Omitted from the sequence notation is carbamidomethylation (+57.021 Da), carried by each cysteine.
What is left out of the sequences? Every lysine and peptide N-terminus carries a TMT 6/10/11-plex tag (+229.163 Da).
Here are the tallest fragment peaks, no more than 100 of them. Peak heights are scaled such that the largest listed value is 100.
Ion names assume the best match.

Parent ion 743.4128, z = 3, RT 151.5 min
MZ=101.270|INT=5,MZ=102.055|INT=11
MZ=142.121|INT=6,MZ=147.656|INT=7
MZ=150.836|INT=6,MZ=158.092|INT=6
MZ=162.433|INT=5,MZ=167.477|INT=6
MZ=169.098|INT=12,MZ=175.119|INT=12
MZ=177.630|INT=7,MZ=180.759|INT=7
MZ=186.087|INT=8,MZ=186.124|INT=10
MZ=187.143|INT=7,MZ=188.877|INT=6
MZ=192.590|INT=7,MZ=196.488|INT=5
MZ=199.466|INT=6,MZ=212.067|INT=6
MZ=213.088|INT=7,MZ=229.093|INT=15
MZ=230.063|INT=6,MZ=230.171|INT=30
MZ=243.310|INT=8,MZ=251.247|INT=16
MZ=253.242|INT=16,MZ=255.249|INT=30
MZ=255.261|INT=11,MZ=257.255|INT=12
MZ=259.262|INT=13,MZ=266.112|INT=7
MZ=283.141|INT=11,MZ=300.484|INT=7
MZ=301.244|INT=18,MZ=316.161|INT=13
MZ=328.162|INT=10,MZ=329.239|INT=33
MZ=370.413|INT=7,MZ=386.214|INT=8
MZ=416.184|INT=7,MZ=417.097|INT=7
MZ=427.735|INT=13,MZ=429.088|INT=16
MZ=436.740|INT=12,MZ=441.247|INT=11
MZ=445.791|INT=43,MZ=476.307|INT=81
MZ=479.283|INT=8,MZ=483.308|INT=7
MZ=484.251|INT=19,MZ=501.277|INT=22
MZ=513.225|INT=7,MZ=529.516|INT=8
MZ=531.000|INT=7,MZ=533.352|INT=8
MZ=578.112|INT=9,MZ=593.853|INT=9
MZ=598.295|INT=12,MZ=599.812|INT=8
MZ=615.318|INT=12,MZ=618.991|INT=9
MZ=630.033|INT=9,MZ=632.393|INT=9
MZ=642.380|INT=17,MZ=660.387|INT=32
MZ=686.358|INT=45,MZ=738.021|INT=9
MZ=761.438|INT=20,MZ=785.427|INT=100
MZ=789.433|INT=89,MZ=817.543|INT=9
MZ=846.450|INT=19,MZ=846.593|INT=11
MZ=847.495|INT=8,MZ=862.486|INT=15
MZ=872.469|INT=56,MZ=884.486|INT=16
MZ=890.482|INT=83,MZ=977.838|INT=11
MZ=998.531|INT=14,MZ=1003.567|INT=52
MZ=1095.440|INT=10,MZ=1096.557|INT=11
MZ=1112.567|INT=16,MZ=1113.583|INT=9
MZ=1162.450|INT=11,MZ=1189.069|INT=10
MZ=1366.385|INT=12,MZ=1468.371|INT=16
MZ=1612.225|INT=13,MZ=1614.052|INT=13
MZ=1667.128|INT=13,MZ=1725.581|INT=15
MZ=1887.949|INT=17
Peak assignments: 785.427 is y8 | 789.433 is b5 | 890.482 is b6 | 476.307 is b2 | 872.469 is b6-18 | 1003.567 is b7 | 686.358 is y7 | 329.239 is b1 | 660.387 is b4 | 230.171 is cleaved tag | 501.277 is y5 | 761.438 is a5 | 484.251 is y5-17 | 301.244 is a1 | 642.380 is b4-18 | 884.486 is y9 | 1112.567 is y11 | 229.093 is internal NN | 862.486 is a6 | 998.531 is y10 | 316.161 is y3-17 | 615.318 is y6 | 175.119 is y1 | 169.098 is internal PA | 598.295 is y6-17 | 102.055 is immonium E | 283.141 is internal ANP | 441.247 is internal INNV | 328.162 is internal NNV | 632.393 is a4 | 386.214 is y4-18 | 186.087 is internal AN | 158.092 is y1-17
Call: VFPSETLINNVVANPATGR
Estimated probability: 99%
PTMs: only the fixed ones
Formula: C96[13C]4H163N26[15N]O30
Monoisotopic mass: 2227.2164 Da
Precursor mass error: +0.1 ppm
Explained intensity: 59%
Precursor neutral mass: 2227.217 Da

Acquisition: The sample was sourced from Cyprinodon variegatus. Sample conditions: run type: fraction series; material: liver; sex: male; TMT mix: 5 ethinyl estradiol 100 ng/L pools and 5 solvent control (DMSO) pools; time: 7 days exposure. The peptides result from digestion with trypsin. Instrument: LTQ Orbitrap Elite.